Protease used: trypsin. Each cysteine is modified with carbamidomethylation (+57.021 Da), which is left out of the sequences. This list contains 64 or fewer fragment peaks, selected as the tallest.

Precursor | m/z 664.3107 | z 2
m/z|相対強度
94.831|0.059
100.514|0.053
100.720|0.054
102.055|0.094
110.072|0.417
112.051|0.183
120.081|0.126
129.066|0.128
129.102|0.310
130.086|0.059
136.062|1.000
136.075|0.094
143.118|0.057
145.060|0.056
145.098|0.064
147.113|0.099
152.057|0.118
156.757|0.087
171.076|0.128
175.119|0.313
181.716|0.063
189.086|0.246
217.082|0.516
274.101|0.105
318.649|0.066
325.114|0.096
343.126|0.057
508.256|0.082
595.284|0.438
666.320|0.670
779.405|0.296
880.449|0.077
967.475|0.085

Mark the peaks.
175.119 = y1 +R, 508.256 = y4 +FGE, 595.284 = y5 +S, 666.320 = y6 +A, 779.405 = y7 +L, 880.449 = y8 +T, 967.475 = y9 +S, 217.082 = b2 +TD, 274.101 = b3 +G, 343.126 = b4-H2O, 189.086 = a2, 145.060 = internal GS, 102.055 = imm(E), 120.081 = imm(F)

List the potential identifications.
TDGSSTLASFGER
Conf.: 99%

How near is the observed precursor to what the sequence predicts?
Using the theoretical m/z of 664.3099, one obtains an error of +1.3 ppm.

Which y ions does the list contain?
y1, y4, y5, y6, y7, y8 and y9.

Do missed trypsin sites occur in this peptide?
Zero.